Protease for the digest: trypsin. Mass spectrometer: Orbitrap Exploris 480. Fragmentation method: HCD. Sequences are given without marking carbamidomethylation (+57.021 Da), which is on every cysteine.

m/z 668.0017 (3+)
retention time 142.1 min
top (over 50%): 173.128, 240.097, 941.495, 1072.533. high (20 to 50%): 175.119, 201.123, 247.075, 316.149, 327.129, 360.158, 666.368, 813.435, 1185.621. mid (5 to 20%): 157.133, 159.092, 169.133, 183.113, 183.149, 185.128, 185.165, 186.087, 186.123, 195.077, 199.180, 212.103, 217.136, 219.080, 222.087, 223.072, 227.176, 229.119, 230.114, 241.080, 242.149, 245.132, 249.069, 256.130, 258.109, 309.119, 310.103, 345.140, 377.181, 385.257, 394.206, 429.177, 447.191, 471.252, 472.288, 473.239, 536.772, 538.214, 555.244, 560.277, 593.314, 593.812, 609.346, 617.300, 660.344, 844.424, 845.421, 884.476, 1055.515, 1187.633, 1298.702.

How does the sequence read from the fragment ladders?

At charge 3+, a precursor m/z of 668.0017 gives a neutral mass of 2000.983 Da.

y series, read from the C-terminus, beginning at water plus a proton (19.018):
y1 175.119: +156.101 = R
y3 385.257: +210.138 = tentatively L/I + P, order unknown
y4 472.288: +87.031 = S
y5 609.346: +137.058 = H
y6 666.368: +57.022 = G
y7 813.435: +147.067 = F
y8 884.476: +71.041 = A
y9 941.495: +57.019 = G
y10 1072.533: +131.038 = M
y11 1185.621: +113.088 = L/I
y12 1298.702: +113.081 = L/I
Gap from the last y ion to MH+: 703.29 = a stretch of undetermined residues

b series (read from the N-terminus; start 1.007, a proton):
b2 258.109: +257.102 = tentatively A + W, or C(+57.02) + P, or E + Q, order unknown
b3 345.140: +87.031 = S

Joining the ladders at b 345.140 and y 1298.702: 359.16 = a stretch of undetermined residues

Putting the steps together: <gap 257.102>S<gap 359.16>LLMGAFGHS<gap 210.138>R. This is not a full sequence. L = Leu or Ile.

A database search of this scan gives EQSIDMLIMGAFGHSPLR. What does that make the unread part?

257.102: EQ, 257.101 by calculation
359.16: IDM, 359.151 by calculation
210.138: PL, 210.137 by calculation
Calculated mass 2000.981 Da; observed 2000.983 Da.

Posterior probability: 99%
Fragment ions:
mz,ion
173.128,internal SI-CO
175.119,y1
183.113,internal SI-H2O
199.180,internal LI-CO
201.123,internal SI
217.136,internal ML-CO
219.080,internal DM-CO
227.176,internal LI
229.119,internal ID
230.114,a2
240.097,b2-H2O
241.080,b2-NH3
245.132,internal ML
247.075,internal DM
258.109,b2
316.149,internal SID
327.129,b3-H2O
345.140,b3
360.158,internal IDM
385.257,y3
447.191,internal SIDM
471.252,y9++
472.288,y4
536.772,y10++
555.244,b5-H2O
593.314,y11++
593.812,y11++ iso1
609.346,y5
666.368,y6
813.435,y7
884.476,y8
941.495,y9
1055.515,y10-NH3
1072.533,y10
1185.621,y11
1298.702,y12